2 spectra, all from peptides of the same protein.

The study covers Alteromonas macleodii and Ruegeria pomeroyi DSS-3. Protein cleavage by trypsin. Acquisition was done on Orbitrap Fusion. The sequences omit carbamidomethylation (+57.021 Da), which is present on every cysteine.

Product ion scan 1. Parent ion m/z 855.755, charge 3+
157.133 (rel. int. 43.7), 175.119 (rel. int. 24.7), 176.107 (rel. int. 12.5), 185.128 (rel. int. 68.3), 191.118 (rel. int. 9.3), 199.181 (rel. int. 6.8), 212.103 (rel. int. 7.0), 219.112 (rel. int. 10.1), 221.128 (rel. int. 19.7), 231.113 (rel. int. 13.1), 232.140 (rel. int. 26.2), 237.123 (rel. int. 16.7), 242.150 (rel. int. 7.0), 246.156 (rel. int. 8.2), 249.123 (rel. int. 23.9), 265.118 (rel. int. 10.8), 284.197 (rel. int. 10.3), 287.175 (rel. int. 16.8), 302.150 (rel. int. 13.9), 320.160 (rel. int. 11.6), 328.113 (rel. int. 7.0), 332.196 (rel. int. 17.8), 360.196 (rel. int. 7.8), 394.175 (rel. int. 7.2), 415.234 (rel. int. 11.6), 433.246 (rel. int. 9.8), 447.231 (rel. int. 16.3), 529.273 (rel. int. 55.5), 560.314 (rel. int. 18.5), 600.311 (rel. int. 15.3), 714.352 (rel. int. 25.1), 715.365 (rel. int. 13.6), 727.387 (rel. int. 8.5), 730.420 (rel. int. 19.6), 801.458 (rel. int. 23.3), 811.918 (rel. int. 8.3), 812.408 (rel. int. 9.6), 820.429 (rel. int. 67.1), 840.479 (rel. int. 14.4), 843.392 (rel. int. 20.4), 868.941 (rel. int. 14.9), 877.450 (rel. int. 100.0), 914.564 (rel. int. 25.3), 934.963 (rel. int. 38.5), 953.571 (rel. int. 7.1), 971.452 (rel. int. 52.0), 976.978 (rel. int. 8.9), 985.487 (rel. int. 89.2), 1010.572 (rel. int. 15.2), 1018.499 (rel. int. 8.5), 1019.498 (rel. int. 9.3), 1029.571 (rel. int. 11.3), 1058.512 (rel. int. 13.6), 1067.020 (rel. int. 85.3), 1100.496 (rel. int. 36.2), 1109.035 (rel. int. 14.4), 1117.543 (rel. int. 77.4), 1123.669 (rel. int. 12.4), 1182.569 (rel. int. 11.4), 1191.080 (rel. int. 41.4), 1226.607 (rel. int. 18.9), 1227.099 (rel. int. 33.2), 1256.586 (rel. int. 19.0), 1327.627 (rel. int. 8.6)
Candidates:
1) IAFTYTDNPNGARDDIAGILSANR (0.90)
Marked peaks: y1 (175.12) | y3 (360.20) | y4 (447.23) | y5 (560.31) | y7 (730.42) | y8 (801.46) | y10 (1029.57) | y16²⁺ (820.43) | y17²⁺ (877.45) | y18²⁺ (934.96) | y19²⁺ (985.49) | y20²⁺ (1067.02) | y21²⁺ (1117.54) | y22²⁺ (1191.08) | y23²⁺ (1226.61) | b2 (185.13) | b3 (332.20) | b4 (433.25) | y16-NH3²⁺ (811.92) | y17-NH3²⁺ (868.94) | y19-NH3²⁺ (976.98) | y20-NH3²⁺ (1058.51) | y21-NH3²⁺ (1109.04) | y22-NH3²⁺ (1182.57) | b4-H2O (415.23) | a2 (157.13) | AF-CO internal (191.12) | NP internal (212.10) | AF internal (219.11) | FT-CO internal (221.13) | FT-H2O internal (231.11) | TY-CO internal (237.12) | IAG internal (242.15) | FT internal (249.12) | TY internal (265.12) | AFT-H2O internal (302.15) | AFT internal (320.16) | y23²⁺ iso1 (1227.10)
Likely interfering peptide: LGIPLKEQMILAGVEGAENAPAEGR [z=3] - y2 (232.14) | b3 (284.20) | y5 (529.27) | y6 (600.31) | y7 (714.35) | y8 (843.39) | y10 (971.45) | b9 (1010.57) | y11 (1100.50) | y13 (1256.59) | y14 (1327.63)

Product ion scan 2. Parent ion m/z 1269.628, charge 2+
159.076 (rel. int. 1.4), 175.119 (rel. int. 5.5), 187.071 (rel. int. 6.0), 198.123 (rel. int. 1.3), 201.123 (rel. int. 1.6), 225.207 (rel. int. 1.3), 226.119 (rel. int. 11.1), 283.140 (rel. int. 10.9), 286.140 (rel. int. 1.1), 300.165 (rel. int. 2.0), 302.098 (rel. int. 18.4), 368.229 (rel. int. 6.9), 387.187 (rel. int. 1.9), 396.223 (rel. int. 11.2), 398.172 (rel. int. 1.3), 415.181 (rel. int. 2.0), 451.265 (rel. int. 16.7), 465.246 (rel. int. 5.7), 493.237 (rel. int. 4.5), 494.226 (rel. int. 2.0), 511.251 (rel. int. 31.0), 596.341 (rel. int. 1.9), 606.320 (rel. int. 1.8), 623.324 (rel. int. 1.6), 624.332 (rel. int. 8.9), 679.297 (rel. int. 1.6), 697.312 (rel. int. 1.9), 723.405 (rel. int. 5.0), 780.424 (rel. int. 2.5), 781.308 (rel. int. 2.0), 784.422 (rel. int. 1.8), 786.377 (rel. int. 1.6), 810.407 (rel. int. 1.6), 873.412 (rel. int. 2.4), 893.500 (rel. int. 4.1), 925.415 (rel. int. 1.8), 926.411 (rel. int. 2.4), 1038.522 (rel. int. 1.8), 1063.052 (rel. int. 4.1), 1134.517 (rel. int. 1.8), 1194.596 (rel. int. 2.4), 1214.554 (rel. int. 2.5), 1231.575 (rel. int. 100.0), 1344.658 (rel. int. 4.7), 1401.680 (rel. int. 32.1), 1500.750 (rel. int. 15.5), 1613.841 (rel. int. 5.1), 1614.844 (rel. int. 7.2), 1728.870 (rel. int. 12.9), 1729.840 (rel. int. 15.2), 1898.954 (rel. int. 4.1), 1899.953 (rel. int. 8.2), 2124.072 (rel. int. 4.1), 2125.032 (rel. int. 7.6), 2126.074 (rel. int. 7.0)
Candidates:
1) DADLPQGIDIVGIPGGFSYGDYLR (0.99)
Marked peaks: y1 (175.12) | y3 (451.27) | y5 (623.32) | y6 (786.38) | y7 (873.41) | y10 (1134.52) | y11 (1231.58) | y12 (1344.66) | y13 (1401.68) | y14 (1500.75) | y15 (1613.84) | y16 (1728.87) | y18 (1898.95) | y20 (2124.07) | b2 (187.07) | b3 (302.10) | b4 (415.18) | b7 (697.31) | b8 (810.41) | b9 (925.42) | b10 (1038.52) | b12 (1194.60) | y11-NH3 (1214.55) | b5-H2O (494.23) | b7-H2O (679.30) | a2 (159.08) | a4 (387.19) | PQ-CO internal (198.12) | PQ internal (226.12) | PQG internal (283.14) | GID internal (286.14) | LPQG internal (396.22) | FSY internal (398.17) | PQGID internal (511.25) | PQGIDI internal (624.33) | y15 iso1 (1614.84) | y18 iso1 (1899.95)

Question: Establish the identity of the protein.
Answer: Phosphoribosylformylglycinamidine synthase subunit PurQ (purQ, Q5LS78, Ruegeria pomeroyi).

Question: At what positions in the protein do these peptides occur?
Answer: DADLPQGIDIVGIPGGFSYGDYLR (35-58), IAFTYTDNPNGARDDIAGILSANR (163-186).

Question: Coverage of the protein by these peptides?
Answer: 48 of 222 residues (22%).